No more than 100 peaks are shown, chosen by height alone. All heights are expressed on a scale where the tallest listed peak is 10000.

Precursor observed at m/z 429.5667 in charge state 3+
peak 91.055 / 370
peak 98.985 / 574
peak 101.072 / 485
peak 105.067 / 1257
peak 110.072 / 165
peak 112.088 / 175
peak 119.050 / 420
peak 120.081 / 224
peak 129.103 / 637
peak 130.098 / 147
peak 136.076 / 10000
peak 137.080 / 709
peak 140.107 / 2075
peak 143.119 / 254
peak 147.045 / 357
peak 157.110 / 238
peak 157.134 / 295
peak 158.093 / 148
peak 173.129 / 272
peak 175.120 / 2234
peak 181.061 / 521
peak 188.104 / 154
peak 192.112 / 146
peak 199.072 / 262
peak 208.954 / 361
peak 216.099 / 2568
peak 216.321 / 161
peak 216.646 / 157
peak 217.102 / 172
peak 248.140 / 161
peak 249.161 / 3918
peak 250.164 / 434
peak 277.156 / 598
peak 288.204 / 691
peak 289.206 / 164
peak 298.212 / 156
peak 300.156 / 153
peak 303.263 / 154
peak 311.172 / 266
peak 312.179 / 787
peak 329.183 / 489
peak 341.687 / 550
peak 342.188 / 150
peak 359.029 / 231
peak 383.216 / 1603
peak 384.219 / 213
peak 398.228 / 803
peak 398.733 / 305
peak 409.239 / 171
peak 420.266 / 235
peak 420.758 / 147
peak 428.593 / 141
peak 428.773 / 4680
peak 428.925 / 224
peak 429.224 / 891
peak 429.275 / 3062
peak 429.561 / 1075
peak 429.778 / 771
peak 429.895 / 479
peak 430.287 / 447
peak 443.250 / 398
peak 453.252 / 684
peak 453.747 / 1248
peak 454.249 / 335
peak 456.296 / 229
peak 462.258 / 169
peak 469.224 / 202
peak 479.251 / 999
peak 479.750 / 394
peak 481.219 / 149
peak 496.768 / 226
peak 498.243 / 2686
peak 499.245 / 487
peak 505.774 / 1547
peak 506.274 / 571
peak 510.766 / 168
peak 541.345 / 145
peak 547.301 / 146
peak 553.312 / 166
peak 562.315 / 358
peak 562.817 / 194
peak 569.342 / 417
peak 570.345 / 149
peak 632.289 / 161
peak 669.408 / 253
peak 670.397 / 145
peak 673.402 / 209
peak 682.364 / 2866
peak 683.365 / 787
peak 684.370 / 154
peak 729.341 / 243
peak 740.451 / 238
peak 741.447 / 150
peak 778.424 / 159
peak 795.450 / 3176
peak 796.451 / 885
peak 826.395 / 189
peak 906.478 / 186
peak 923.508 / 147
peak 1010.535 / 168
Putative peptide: YLSQLK[Propionyl]DAHR (0.90)
Elemental formula: C57H91N17O17; Precursor mass error: +0.3 ppm; Matched intensity: 63%; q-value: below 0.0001; Protein match: Coatomer subunit epsilon (COPE, O14579); Observed mass: 1285.678 Da
Assigned peaks: imm. Q 101.072 | imm. H 110.072 | imm. R-NH3 112.088 | imm. Y 136.076 | imm. Y isotope 137.080 | y_1-H2O 157.110 | y_1-NH3 158.093 | y_1 175.120 | SQ-CO internal 188.104 | y_3++ 192.112 | SQ internal 216.099 | SQ internal isotope 217.102 | a_2 249.161 | a_2 isotope 250.164 | b_2 277.156 | LK[Propionyl] internal 298.212 | K[Propionyl]D internal 300.156 | LSQ-H2O internal 311.172 | y_2 312.179 | LSQ internal 329.183 | y_5++ 341.687 | y_5++ isotope 342.188 | y_3 383.216 | y_3 isotope 384.219 | y_6++ 398.228 | y_6++ isotope 398.733 | y_7-H2O++ 453.252 | y_7-NH3++ 453.747 | y_7-NH3++ isotope 454.249 | y_7++ 462.258 | y_4-NH3 481.219 | y_8-H2O++ 496.768 | y_4 498.243 | y_4 isotope 499.245 | y_8++ 505.774 | y_8++ isotope 506.274 | y_9-H2O++ 553.312 | y_9++ 562.315 | y_9++ isotope 562.817 | y_5 682.364 | y_5 isotope 683.365 | y_5 2nd isotope 684.370 | y_6-NH3 778.424 | y_6 795.450 | y_6 isotope 796.451 | y_7-NH3 906.478 | y_7 923.508 | y_8 1010.535

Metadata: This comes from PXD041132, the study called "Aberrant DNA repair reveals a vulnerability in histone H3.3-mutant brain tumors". Source species: Homo sapiens. Sample details: strain: U2OS; material: cells (histone gel bands from total extract). Proteins were proteolysed with trypsin. Which instrument and fragmentation? Q Exactive HF and HCD.